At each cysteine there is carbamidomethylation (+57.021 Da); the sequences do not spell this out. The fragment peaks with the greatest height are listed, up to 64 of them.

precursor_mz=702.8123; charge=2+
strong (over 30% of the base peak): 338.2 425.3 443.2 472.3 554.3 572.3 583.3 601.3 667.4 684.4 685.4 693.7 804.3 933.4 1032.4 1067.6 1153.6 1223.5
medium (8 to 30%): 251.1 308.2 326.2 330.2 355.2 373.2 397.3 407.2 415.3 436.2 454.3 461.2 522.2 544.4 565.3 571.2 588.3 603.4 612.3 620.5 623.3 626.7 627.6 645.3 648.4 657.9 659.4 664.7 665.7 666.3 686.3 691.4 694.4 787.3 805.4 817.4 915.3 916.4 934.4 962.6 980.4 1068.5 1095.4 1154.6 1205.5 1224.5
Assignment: SVSVVETDYDQY (confidence 0.99)
Modified residues: none | Calculated mass: 1403.6093 Da | Matched intensity: 46% | Cleavages seen: 7 of 11 | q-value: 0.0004 | Source protein: Prostaglandin-H2 D-isomerase (PTGDS, P41222) | Protein positions: 117-128 | Order not shown by the fragments: S1-V4, T7-D8
Assigned peaks: b4-H2O at 355.2; b4 at 373.2; y3 at 425.3; b5-H2O at 454.3; b5 at 472.3; y4-NH3 at 571.2; b6-H2O at 583.3; y4 at 588.3; b6 at 601.3; b7-H2O at 684.4; precursor-H2O++ at 693.7; y6 at 804.3; y6 iso1 at 805.4; b8 at 817.4; y7-H2O at 915.3; y7 at 933.4; y7 iso1 at 934.4; b9 at 980.4; y8 at 1032.4; b10 at 1095.4; b11-H2O at 1205.5; b11 at 1223.5; b11 iso1 at 1224.5

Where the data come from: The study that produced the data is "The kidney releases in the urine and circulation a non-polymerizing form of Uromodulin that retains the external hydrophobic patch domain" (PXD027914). The specimen is from Homo sapiens. Experimental condition: method: Orbitrap Fusion Lumos, chymotrypsin digest, CID. The peptides result from digestion with chymotrypsin. Note that fragmentation was by CID. MS2 resolution: low (0.5 m/z tolerance).